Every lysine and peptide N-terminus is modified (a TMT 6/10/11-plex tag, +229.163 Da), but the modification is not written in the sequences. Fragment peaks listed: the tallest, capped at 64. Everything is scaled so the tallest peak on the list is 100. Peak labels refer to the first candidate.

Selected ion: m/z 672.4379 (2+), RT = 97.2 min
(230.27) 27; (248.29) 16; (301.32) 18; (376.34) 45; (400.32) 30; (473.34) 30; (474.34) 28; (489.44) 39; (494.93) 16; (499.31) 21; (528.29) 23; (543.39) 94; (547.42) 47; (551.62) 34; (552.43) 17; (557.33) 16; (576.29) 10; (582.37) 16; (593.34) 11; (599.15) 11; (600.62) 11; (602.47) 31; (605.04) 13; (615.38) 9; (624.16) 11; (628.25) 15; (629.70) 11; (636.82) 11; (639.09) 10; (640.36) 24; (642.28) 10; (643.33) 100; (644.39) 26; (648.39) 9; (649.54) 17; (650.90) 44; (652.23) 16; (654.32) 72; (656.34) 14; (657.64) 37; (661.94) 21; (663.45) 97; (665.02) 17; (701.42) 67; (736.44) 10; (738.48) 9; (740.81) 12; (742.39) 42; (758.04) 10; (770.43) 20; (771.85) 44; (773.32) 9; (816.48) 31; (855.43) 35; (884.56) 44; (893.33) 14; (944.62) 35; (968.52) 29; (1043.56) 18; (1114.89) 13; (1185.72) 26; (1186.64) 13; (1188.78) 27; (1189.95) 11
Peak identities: y1 +K at 376.34 | y2 +L at 489.44 | y3 +I at 602.47 | y4 +V at 701.42 | y5 +N[Deamidated] at 816.48 | y6 +Q at 944.62 | y7 +V at 1043.56 | b1 +A at 301.32 | b2 +V at 400.32 | b3 +Q at 528.29 | b4 +N[Deamidated] at 643.33 | b5 +V at 742.39 | b6 +I at 855.43 | b7 +L at 968.52 | prec-H2O++ at 663.45 | b4 isotope at 644.39
Match: AVQN[Deamidated]VILK
Conf.: 99%
Modifications: deamidation on N4 | Elemental formula: C56[13C]8H112N12[15N]2O16 | Monoisotopic mass: 1342.8590 Da | Error: +1.7 ppm | Intensity explained: 39% | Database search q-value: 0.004 | Observed mass: 1342.861 Da

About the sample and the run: Peptides were produced with trypsin as the protease. Spectra from Orbitrap Fusion Lumos, fragmentation method CID. Fragments were measured at unit resolution, so match them within 0.5 m/z.